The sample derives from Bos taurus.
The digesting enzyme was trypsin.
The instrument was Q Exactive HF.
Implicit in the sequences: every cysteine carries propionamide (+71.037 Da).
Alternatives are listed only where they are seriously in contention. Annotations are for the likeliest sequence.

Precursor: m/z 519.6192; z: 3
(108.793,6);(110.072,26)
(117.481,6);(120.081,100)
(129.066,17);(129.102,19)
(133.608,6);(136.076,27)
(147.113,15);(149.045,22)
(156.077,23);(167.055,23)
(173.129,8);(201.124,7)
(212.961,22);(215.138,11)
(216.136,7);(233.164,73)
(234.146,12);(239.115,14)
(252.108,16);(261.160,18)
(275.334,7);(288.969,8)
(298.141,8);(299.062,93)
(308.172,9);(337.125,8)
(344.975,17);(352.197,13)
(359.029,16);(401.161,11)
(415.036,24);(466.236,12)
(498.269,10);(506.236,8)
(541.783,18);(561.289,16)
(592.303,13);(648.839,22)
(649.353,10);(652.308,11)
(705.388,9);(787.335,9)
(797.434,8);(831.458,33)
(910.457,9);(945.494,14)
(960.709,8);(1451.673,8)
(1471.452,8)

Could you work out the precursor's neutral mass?
The expression (m/z − 1.00728) × 3 evaluates to 1555.836 Da.

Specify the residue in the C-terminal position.
That is lysine (K).

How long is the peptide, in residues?
It contains 14 residues.

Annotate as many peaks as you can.
110.072: immonium H
120.081: immonium F
129.102: y1-H2O
147.113: y1
173.129: LS-CO internal
201.124: LS internal
215.138: IT internal
216.136: y2-H2O
233.164: a2
234.146: y2
239.115: TH internal
252.108: HN internal
261.160: b2
308.172: y6-H2O++
352.197: ITH internal
541.783: y10++
592.303: y11++
648.839: y12++
705.388: y13++
831.458: y8
945.494: y9

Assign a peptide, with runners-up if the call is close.
FLITHNPTNATLSK (confidence 99%)

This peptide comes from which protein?
Protein tyrosine phosphatase 4A1 (PTP4A1, G5E526), residues 19 to 32.

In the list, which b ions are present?
b2.